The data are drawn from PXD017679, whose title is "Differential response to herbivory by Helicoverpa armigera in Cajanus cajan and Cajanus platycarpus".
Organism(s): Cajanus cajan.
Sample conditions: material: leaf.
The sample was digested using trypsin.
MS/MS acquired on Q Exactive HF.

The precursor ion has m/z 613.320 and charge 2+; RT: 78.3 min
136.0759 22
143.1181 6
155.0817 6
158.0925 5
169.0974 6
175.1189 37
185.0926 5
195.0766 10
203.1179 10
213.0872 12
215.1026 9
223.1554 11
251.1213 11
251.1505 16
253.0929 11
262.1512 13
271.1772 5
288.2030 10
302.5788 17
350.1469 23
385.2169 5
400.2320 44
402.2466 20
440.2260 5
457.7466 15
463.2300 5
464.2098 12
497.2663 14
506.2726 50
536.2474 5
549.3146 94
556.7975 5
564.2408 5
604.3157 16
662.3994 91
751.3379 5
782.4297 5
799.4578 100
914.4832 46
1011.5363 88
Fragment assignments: {"y6": 799.46, "y4": 549.31, "y5": 662.40, "y8": 1011.54, "y8++": 506.27, "y7": 914.48, "y6++": 400.23, "y1": 175.12, "int(PDH)": 350.15, "y3": 402.25, "precursor-H2O++": 604.32, "int(HL)": 251.15, "y7++": 457.75, "y8-H2O++": 497.27, "int(PD)": 213.09, "int(DH)": 253.09, "int(HL-CO)": 223.16, "y2": 288.20, "b2": 215.10, "y6-NH3": 782.43, "int(PDHL)": 463.23, "y9++": 556.80, "b5": 564.24, "y1-NH3": 158.09, "y3-NH3": 385.22, "y2-NH3": 271.18, "a5": 536.25, "int(PD-CO)": 185.09}
Sequences that fit:
- [Acetyl]-ATPDHLFNLR: 99%
PTMs: acetylation on the N-terminus
Elemental formula: C55H84N16O16
Source protein: Coatomer subunit epsilon (KK1_017090, A0A151T669)
Taxon: Cajanus cajan
Stretches of unproven order: none